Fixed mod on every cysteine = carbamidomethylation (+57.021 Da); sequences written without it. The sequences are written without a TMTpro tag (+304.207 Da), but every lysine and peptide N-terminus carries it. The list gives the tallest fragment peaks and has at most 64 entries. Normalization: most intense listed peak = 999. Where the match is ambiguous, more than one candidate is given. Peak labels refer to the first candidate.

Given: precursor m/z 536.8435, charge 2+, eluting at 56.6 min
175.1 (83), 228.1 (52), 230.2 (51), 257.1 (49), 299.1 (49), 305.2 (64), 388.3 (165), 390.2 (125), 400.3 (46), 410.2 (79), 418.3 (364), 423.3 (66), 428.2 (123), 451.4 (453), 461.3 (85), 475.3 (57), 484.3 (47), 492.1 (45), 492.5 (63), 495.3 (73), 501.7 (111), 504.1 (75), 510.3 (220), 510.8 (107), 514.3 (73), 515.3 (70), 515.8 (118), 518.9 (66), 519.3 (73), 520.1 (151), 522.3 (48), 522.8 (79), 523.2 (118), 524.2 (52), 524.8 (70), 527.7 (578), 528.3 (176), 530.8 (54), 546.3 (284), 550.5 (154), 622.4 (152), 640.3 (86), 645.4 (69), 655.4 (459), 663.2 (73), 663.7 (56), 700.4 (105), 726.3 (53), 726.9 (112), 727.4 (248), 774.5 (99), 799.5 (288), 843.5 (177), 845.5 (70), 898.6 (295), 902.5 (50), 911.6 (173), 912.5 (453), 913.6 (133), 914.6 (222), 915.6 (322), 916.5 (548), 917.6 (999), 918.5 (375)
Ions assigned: y1 +R 175.1; y7 655.4; b1 +L 418.3; b2 +G 475.3; b3 +A 546.3; b5 +PG 700.4; b6 +V 799.5; b7 +V 898.6; y2-NH3 257.1; y5-NH3 510.3; a1 390.2; parent-H2O 2+ 527.7
Leading candidate: LGAPGVVR
Estimated probability: 0.98
Mods: only the fixed ones | Chemical formula: C42[13C]7H86N12[15N]2O12 | Monoisotopic mass: 1071.6725 Da | Precursor mass error: -0.1 ppm | Explained intensity: 28% | Source protein: Probable allantoicase (alc, A0A291QJ86) | Protein positions: 109-116 | Organism: Streptomyces formicae | Measured neutral mass: 1071.672 Da | Order not shown by the fragments: P4-G5

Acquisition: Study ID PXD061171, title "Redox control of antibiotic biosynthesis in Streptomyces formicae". Sample: Streptomyces formicae. Enzyme: trypsin. Precursors were fragmented using CID; instrument: Orbitrap Eclipse. Fragment tolerance: 0.5 m/z.